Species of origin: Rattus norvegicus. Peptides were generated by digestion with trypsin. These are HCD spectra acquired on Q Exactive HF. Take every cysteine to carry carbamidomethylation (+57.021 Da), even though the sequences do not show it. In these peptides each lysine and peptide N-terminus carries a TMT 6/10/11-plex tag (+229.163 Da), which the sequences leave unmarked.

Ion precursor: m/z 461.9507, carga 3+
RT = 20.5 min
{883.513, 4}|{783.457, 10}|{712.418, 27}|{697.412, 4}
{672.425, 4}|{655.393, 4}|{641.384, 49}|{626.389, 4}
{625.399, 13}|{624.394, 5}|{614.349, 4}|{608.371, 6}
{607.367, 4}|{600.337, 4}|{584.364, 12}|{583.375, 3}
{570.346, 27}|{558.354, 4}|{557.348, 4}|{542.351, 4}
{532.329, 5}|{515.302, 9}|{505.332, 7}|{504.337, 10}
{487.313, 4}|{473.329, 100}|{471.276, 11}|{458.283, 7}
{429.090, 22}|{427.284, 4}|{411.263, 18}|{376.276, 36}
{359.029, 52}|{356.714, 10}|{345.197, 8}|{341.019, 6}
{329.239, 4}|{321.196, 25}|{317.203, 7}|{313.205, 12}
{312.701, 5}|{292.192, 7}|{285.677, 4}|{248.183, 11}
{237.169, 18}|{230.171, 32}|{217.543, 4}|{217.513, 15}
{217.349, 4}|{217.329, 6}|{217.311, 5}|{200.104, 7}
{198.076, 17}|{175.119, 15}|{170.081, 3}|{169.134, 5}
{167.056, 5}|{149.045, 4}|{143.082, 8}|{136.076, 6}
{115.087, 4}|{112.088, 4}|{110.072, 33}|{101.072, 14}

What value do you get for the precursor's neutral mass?
1382.830 Da, from (m/z − 1.00728) × 3.

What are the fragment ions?
376.28: y1+ +K
473.33: y2+ +P
237.17: y2++
672.43: y4+ +AQ
317.20: b1+ +S
471.28: b3+ +PG
570.35: b4+ +V
641.38: b5+ +A
712.42: b6+ +A
783.46: b7+ +A
583.38: y3-H2O+
584.36: y3-NH3+
655.39: y4-NH3+
542.35: a4+
101.07: Imm-Q
230.17: intact tag

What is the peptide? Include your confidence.
SPGVAAAQPK
Confidence in the match: near certain

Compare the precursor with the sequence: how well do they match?
theoretical_mz=461.9502; error=+1.1 ppm.

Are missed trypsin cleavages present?
No site was missed.

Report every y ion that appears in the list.
y1, y2 and y4.

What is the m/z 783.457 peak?
mz=783.457; ion=b7+; description=the first 7 residues (SPGVAAA), charge 1+